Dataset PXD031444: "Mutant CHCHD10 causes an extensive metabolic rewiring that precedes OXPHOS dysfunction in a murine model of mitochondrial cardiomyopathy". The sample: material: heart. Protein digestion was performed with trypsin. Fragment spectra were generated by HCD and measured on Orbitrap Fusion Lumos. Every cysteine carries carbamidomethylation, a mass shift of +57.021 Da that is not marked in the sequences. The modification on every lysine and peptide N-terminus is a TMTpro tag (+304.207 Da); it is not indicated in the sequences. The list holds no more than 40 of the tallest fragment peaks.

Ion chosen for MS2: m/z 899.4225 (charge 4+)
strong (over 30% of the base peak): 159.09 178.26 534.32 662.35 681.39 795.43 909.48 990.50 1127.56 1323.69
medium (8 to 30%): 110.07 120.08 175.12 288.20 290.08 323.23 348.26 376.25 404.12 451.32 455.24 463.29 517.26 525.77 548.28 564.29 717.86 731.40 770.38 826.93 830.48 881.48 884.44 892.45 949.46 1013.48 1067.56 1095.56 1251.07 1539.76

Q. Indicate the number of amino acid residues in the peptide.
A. It has 28 residues.

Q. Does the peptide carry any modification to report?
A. Nope.

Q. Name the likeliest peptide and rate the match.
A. ASAFNNWCENAEEDLSEPVHCVSLNEIR
Match confidence: 99%

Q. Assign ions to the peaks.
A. [(110.07, "immonium H"), (120.08, "immonium F"), (159.09, "immonium W"), (175.12, "y1"), (288.20, "y2"), (290.08, "internal-CE"), (348.26, "a1"), (376.25, "b1"), (404.12, "internal-CEN"), (463.29, "b2"), (534.32, "b3"), (564.29, "y9^2+"), (662.35, "y11^2+"), (681.39, "b4"), (717.86, "y12-18^2+"), (731.40, "y6"), (770.38, "y13^2+"), (795.43, "b5"), (826.93, "y14^2+"), (830.48, "y7"), (881.48, "a6"), (884.44, "y15^2+"), (892.45, "b6-17"), (909.48, "b6"), (990.50, "y8"), (1013.48, "y17^2+"), (1067.56, "a7"), (1095.56, "b7"), (1127.56, "y9"), (1323.69, "y11"), (1539.76, "y13")]

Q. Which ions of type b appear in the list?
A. b1, b2, b3, b4, b5, b6 and b7.

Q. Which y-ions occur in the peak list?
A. y1, y2, y6, y7, y8, y9, y11, y13, y14, y15 and y17.

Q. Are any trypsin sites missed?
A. No, none.

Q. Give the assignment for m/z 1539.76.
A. m/z 1539.76, ion y13, the last 13 residues (SEPVHCVSLNEIR), charge 1+.